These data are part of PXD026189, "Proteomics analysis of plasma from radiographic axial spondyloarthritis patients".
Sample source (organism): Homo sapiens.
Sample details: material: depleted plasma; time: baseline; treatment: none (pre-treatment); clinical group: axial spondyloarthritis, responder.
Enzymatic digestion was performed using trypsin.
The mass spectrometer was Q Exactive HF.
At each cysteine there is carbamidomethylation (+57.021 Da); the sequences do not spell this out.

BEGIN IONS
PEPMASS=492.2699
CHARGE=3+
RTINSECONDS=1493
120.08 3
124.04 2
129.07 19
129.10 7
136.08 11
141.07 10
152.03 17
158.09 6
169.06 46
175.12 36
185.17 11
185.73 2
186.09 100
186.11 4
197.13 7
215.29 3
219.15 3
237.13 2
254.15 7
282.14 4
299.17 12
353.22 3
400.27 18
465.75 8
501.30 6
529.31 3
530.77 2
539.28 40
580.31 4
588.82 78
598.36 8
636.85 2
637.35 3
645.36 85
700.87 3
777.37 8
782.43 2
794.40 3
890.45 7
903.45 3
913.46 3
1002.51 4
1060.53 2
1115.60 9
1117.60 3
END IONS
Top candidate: GQIVFMNREPKR 99%
Modifications: none
Chemical formula: C64H107N21O17S
Calculated mass: 1473.7875 Da
Intensity explained: 74%
Bond coverage: 7 of 11
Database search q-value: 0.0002
Measured neutral mass: 1473.788 Da
Explained peaks: immonium F (120.08); a(2) (158.09); b(2)-NH3 (169.06); y(1) (175.12); b(2) (186.09); b(3)-NH3 (282.14); b(3) (299.17); y(3) (400.27); y(7)²⁺ (465.75); y(4) (529.31); y(8)-NH3²⁺ (530.77); y(8)²⁺ (539.28); y(9)-NH3²⁺ (580.31); y(9)²⁺ (588.82); y(10)-NH3²⁺ (636.85); y(10)-NH3²⁺ iso1 (637.35); y(10)²⁺ (645.36); y(11)-NH3²⁺ (700.87); y(6)-NH3 (782.43); y(7)-NH3 (913.46); y(8)-NH3 (1060.53)